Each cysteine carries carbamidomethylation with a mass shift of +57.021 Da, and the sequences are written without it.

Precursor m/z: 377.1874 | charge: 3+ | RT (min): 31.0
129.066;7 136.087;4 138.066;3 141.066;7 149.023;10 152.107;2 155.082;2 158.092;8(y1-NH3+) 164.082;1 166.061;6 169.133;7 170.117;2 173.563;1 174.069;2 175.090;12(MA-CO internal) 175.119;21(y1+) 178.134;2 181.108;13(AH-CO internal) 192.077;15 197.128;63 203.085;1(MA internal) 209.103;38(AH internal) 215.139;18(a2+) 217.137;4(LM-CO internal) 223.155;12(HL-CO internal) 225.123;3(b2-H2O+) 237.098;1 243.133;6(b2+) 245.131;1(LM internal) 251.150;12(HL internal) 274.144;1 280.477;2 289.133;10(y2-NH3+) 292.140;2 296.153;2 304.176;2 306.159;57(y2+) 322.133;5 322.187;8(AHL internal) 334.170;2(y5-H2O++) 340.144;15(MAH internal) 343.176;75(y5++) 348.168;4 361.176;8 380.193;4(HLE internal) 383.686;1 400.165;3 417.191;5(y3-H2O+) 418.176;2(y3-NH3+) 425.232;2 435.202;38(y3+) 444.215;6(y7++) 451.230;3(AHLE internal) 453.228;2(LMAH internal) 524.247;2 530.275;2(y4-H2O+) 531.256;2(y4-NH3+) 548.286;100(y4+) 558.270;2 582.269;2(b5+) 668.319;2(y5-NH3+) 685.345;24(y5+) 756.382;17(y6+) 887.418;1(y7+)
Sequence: ELMAHLEMR (0.99)
PTMs: none
Formula: C47H80N14O14S2
Monoisotopic mass: 1128.5420 Da
Precursor mass error: -1.4 ppm
Explained intensity: 76%
Backbone bonds with an ion: 7 of 8
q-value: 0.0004
Precursor neutral mass: 1128.540 Da

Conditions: Proteins were proteolysed with trypsin. The mass spectrometer was Orbitrap Fusion.